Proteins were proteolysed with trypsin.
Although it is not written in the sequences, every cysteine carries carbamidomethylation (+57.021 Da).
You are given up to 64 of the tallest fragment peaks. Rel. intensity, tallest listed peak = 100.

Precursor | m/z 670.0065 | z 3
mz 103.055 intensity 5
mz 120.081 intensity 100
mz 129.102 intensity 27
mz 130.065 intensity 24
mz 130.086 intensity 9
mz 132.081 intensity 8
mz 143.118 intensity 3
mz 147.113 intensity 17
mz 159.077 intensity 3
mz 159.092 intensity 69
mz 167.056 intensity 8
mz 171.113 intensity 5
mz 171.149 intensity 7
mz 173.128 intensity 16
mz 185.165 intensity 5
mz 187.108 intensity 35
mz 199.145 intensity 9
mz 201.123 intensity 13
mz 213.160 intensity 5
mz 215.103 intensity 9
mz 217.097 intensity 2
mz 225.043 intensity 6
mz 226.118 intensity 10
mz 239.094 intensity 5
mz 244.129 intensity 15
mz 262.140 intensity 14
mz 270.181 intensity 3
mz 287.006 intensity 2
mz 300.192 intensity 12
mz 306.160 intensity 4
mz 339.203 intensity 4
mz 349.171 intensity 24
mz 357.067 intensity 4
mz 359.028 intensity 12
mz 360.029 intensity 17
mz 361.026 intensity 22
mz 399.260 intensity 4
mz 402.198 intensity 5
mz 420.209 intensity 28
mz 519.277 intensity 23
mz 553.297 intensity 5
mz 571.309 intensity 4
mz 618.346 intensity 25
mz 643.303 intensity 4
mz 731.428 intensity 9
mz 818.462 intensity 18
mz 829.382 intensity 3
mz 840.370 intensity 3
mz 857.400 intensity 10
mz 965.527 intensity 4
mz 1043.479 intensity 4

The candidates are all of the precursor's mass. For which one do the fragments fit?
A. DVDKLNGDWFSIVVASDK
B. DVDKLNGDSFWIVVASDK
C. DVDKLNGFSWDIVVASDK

A = DVDKLNGDWFSIVVASDK. b and y ions matched to peaks: 13 for A, 10 for B and 9 for C.

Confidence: 0.99
Ion assignments: 120.081 (F immonium) | 159.092 (W immonium) | 187.108 (a2) | 420.209 (y4) | 129.102 (y1-18) | 618.346 (y6) | 349.171 (y3) | 519.277 (y5) | 818.462 (y8) | 147.113 (y1) | 173.128 (internal-SI-28) | 244.129 (y2-18) | 262.140 (y2) | 201.123 (internal-SI) | 300.192 (internal-SIV) | 857.400 (b8) | 215.103 (b2) | 130.086 (y1-17) | 731.428 (y7) | 199.145 (internal-VV) | 171.149 (internal-VV-28) | 185.165 (internal-IV-28) | 402.198 (y4-18) | 213.160 (internal-IV) | 553.297 (b5-18) | 171.113 (internal-VA) | 571.309 (b5) | 1043.479 (b9) | 965.527 (y9) | 399.260 (internal-SIVV) | 840.370 (b8-17) | 270.181 (internal-VVA) | 143.118 (internal-VA-28) | 159.077 (internal-AS)